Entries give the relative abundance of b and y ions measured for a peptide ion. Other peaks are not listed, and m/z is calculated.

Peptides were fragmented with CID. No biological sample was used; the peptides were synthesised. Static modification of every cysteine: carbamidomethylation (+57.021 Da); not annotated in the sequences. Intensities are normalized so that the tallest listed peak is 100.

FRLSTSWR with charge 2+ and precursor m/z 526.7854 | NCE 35
175.1190, 17.0 y1
304.1768, 22.0 b2
361.1983, 6.0 y2
417.2609, 6.0 b3
448.2303, 9.0 y3
453.2512, 10.0 y7++
504.2929, 28.0 b4
549.2780, 12.0 y4
605.3406, 9.0 b5
636.3100, 42.0 y5
692.3726, 31.0 b6
749.3940, 100.0 y6
878.4519, 39.0 b7

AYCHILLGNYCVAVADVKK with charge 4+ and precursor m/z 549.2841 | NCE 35
235.1077, 3.0 b2
365.7265, 14.0 y7++
374.2762, 1.0 y3
379.6863, 7.0 b6++
415.2607, 1.0 y8++
422.8885, 6.0 y11+++
436.2284, 8.0 b7++
441.8957, 3.0 y12+++
464.7391, 2.0 b8++
479.5904, 8.0 y13+++
489.3031, 2.0 y4
495.2761, 3.0 y9++
517.2851, 1.0 y14+++
521.7606, 4.0 b9++
532.1973, 6.0 b4
560.3402, 3.0 y5
576.8077, 5.0 y10++
600.6661, 2.0 y16+++
603.2922, 2.0 b10++
633.8292, 8.0 y11++
645.2814, 6.0 b5
654.0096, 100.0 y17+++
659.4086, 6.0 y6
662.3399, 37.0 y12++
683.3076, 2.0 b11++
708.3641, 14.0 y18+++
718.8820, 34.0 y13++
730.4457, 6.0 y7
732.8417, 2.0 b12++
758.3654, 7.0 b6
768.3604, 2.0 b13++
775.4240, 5.0 y14++
829.5142, 2.0 y8
831.9660, 2.0 y15++
871.4495, 2.0 b7

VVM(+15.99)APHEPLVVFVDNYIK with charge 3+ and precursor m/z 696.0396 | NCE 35
260.1969, 3.0 y2
346.1795, 6.0 b3
423.2602, 3.0 y3
439.2155, 1.0 b8++
449.7371, 27.0 y7++
495.7575, 27.0 b9++
499.2713, 21.0 y8++
537.3031, 9.0 y4
545.2917, 87.0 b10++
548.8055, 3.0 y9++
594.8259, 100.0 b11++
605.3475, 3.0 y10++
651.3283, 2.0 b6
652.3301, 46.0 y5
668.3601, 71.0 b12++
718.3952, 22.0 y12++
751.3985, 72.0 y6
775.4078, 7.0 b14++
780.3709, 2.0 b7
832.4293, 6.0 b15++
835.4510, 6.0 y14++
870.9696, 11.0 y15++
898.4669, 84.0 y7
913.9609, 19.0 b16++
944.4873, 35.0 y16++
970.5029, 63.0 b17++
990.5077, 19.0 b9
994.0215, 2.0 y17++
997.5353, 33.0 y8
1089.5762, 44.0 b10
1096.6038, 4.0 y9
1188.6445, 16.0 b11